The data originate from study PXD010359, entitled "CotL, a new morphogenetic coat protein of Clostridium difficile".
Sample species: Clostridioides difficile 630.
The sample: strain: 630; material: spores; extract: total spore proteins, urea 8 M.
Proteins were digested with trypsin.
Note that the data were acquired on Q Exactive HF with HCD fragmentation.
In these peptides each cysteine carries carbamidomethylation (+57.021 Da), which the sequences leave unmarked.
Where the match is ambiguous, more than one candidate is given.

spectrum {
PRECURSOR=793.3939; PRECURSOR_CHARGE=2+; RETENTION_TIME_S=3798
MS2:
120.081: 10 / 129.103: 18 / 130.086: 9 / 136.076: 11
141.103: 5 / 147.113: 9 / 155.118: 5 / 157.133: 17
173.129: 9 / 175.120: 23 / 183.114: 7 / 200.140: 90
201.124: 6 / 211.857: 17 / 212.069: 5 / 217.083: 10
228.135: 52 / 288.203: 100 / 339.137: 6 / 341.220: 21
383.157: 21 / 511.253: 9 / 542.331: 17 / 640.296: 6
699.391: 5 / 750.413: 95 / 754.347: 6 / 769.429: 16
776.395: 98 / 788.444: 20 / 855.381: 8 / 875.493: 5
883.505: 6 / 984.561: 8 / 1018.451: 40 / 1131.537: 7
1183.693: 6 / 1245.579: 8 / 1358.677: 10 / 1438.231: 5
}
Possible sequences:
  NILNIYTNESNYK (confident, 99%)
Modifications: none | Formula: C70H108N18O24 | Monoisotopic mass: 1584.7784 Da | Bond coverage: 9 of 12 | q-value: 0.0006 | Protein's organism: Clostridioides difficile | Observed mass: 1584.773 Da | Residues the ladder does not order: N1-I2, S10-Y12
Labelled peaks:
mz,ion
129.103,y1-H2O
130.086,y1-NH3
136.076,Imm-Y
147.113,y1
200.140,a2
228.135,b2
341.220,b3
511.253,y4
640.296,y5
754.347,y6
855.381,y7
1018.451,y8
1131.537,y9
1245.579,y10